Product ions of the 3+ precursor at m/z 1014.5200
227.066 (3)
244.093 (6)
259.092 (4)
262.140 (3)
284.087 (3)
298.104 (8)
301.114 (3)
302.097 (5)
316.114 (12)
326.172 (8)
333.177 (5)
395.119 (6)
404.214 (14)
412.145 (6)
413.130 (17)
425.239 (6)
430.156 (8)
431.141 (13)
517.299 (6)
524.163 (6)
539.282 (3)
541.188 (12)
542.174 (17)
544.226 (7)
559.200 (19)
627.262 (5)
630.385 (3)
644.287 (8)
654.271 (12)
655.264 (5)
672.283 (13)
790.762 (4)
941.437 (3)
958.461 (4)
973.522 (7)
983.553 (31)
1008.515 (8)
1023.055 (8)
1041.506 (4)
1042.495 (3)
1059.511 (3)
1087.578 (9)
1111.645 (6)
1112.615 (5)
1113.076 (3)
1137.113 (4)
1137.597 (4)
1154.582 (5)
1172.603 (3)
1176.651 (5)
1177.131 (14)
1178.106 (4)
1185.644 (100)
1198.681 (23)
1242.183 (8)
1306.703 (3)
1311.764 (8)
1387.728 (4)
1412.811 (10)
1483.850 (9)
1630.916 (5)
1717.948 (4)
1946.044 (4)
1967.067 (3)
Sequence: QDGEEIPVEVNNSFATISKPNAALIAADK
Confidence: 99%
Modified residues: none | Molecular formula: C132H213N35O47 | Theoretical neutral mass: 3040.5353 Da | Mass error: +0.9 ppm | From protein: Gliding motility-associated protein GldM (SAMN05192540_0620, A0A1H4JWF0) | Residues: 310-338 | Measured neutral mass: 3040.538 Da | Order not fixed by the main ion series: Q1-D2, P20-A23, D28-K29
Marked peaks: 262.140 y2 +DK | 333.177 y3 +A | 404.214 y4 +A | 517.299 y5 +I | 630.385 y6 +L | 983.553 y10 | 1111.645 y11 +K | 1198.681 y12 +S | 1311.764 y13 +I | 1412.811 y14 +T | 1483.850 y15 +A | 1630.916 y16 +F | 1717.948 y17 +S | 1946.044 y19 +NN | 973.522 y19 2+ | 1023.055 y20 2+ +V | 1087.578 y21 2+ +E | 1137.113 y22 2+ +V | 1185.644 y23 2+ +P | 1242.183 y24 2+ +I | 1306.703 y25 2+ +E | 244.093 b2 +QD | 301.114 b3 +G | 430.156 b4 +E | 559.200 b5 +E | 672.283 b6 +I | 1177.131 y23-NH3 2+ | 227.066 b2-NH3 | 284.087 b3-NH3 | 412.145 b4-H2O | 413.130 b4-NH3 | 541.188 b5-H2O | 542.174 b5-NH3 | 654.271 b6-H2O | 655.264 b6-NH3 | 644.287 a6 | 1008.515 precursor-H2O 3+ | 259.092 internal-EE | 298.104 internal-GEE-H2O | 302.097 internal-DGE | 316.114 internal-GEE | 326.172 internal-PVE | 425.239 internal-PVEV | 431.141 internal-DGEE | 539.282 internal-PVEVN

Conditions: Sample organism: Maribacter sp. MAR_2009_72. Experimental condition: strain: MAR_2009_72 (DSM 29384); material: cells; medium: HaHa_100V with 0.3 g/L casamino acids; treatment: galactose; dose: 2 g/L; time: harvest at OD600 0.25. Proteolytic enzyme: trypsin. These are HCD spectra acquired on Q Exactive HF.